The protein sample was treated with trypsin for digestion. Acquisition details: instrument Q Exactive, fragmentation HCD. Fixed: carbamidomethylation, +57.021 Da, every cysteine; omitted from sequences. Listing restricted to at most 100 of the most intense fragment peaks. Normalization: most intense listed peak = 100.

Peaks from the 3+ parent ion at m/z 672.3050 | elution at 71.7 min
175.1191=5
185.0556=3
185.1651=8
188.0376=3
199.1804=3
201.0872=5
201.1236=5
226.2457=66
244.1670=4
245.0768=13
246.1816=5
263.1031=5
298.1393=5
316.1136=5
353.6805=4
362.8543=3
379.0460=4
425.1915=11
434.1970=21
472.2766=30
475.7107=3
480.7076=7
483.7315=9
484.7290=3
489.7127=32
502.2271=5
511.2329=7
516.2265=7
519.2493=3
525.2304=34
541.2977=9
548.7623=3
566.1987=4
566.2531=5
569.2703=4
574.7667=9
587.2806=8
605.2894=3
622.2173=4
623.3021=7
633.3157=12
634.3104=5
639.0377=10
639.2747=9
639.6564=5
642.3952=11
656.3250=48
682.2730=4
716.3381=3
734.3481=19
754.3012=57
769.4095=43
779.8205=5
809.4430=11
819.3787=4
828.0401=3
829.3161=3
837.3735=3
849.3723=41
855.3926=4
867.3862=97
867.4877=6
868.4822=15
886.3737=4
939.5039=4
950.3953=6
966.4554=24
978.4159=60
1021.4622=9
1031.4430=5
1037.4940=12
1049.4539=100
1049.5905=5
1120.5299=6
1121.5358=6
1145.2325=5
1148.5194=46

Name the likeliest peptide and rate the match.
VRDESFDEAVLDS[Phospho]PEVK
Estimated confidence: 99%

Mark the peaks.
int(EA) at 201.09, int(DE) at 245.08, y2 at 246.18, int(FD) at 263.10, int(DEA) at 316.11, b7++ at 425.19, y7++ at 434.20, y4 at 472.28, b8-H2O++ at 480.71, y8++ at 483.73, b8++ at 489.71, b9-H2O++ at 516.23, y9++ at 519.25, b9++ at 525.23, y5-H3PO4 at 541.30, b10-NH3++ at 566.25, b5-H2O at 569.27, b10++ at 574.77, b5 at 587.28, y5 at 639.27, y6-H3PO4 at 656.33, b6-H2O at 716.34, b6 at 734.35, y6 at 754.30, y7-H3PO4 at 769.41, b7 at 849.37, y7 at 867.39, y8-H3PO4 at 868.48, y8 at 966.46, b8 at 978.42, a9 at 1021.46, b9-H2O at 1031.44, y9 at 1037.49, b9 at 1049.45, a10 at 1120.53, a10 isotope at 1121.54, b10 at 1148.52

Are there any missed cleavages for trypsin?
1 skipped, after R2.

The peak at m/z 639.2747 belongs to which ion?
The signal at m/z 639.2747 corresponds to y5, namely the last 5 residues (SPEVK), charge 1+.

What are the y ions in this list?
y2, y4, y5, y6, y7, y8 and y9.

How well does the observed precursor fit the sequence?
By calculation the m/z is 672.3050, which means an error of 0.0 ppm.